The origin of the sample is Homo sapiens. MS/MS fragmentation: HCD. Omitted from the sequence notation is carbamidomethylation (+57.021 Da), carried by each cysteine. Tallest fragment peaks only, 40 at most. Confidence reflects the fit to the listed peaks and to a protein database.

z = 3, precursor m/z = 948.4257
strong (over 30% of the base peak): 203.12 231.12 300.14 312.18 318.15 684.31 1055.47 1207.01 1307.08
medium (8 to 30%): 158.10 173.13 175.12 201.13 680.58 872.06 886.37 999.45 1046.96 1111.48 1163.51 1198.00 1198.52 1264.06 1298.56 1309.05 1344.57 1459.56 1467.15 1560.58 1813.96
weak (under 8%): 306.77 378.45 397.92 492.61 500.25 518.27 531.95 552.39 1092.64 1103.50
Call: MVSISSEPFGHLVDDDDISDQEDHR (confidence 0.90)
Mods: none
Formula: C118H179N33O47S
Theoretical neutral mass: 2842.2352 Da
Precursor mass error: +7.1 ppm
Intensity explained: 79%
Backbone bonds with an ion: 11 of 24
Taxon: Homo sapiens
Stretches of unproven order: M1-V2, S6-E7, P8-V13, S19-D20, Q21-D23
Ions assigned:
internal SI-CO	173.13
y_1	175.12
internal SI	201.13
a_2	203.12
b_2	231.12
b_3-H2O	300.14
y_2	312.18
b_3	318.15
b_5-H2O	500.25
b_5	518.27
y_5	684.31
y_7	886.37
y_8	999.45
y_18-NH3++	1046.96
y_18++	1055.47
y_19-NH3++	1111.48
y_20++	1163.51
y_21-NH3++	1198.52
y_21++	1207.01
y_23-NH3++	1298.56
y_23++	1307.08
y_12	1459.56